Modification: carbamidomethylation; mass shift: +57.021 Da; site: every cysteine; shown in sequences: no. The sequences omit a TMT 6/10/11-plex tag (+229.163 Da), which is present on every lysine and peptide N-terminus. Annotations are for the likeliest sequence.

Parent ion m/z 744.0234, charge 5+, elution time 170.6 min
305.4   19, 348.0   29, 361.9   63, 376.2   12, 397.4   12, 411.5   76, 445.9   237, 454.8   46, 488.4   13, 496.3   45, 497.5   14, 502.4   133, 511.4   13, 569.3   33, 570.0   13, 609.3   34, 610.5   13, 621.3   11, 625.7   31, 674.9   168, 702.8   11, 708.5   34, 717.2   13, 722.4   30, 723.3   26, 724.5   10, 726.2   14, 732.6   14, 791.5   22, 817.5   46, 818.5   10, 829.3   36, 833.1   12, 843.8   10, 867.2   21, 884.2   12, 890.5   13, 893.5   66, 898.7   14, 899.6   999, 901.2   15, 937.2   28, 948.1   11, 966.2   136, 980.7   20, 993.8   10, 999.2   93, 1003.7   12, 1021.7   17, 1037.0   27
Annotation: 361.9 b4++, 411.5 b5++, 445.9 b6-H2O++, 454.8 b6++, 496.3 b2+, 497.5 b2+ 13C, 502.4 b7-H2O++, 609.3 b3+, 674.9 b16+++ or y12-H2O++, 722.4 b4+, 791.5 y21+++, 829.3 y22+++, 899.6 y24+++, 966.2 y26+++, 999.2 y27+++
Interpretation: EHLLVSIPLLINHLQAESIVVHTYAAHALER (prob. 99%)
Mods: only the fixed ones
Chemical formula: C167[13C]4H276N45[15N]O46
Calculated mass: 3715.0776 Da
Precursor mass error: +0.8 ppm
Intensity explained: 76%
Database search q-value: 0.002
Species: Homo sapiens

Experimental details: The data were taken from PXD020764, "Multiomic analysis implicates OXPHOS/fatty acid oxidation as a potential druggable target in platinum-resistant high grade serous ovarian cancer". organism=Homo sapiens. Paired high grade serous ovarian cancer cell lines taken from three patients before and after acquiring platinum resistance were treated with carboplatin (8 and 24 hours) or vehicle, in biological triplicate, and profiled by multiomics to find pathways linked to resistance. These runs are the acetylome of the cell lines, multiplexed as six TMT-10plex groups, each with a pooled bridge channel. The sample: material: cells; health: high grade serous ovarian cancer; extract: acetyl-lysine peptide enrichment (acetylome); multiplexed conditions: cell line pairs (platinum-sensitive and resistant), carboplatin 8 h, 24 h or vehicle, plus bridge channel. The enzyme used for digestion was trypsin. Spectra were recorded on Orbitrap Fusion using CID fragmentation. The fragment scans are low resolution (about ±0.5 m/z).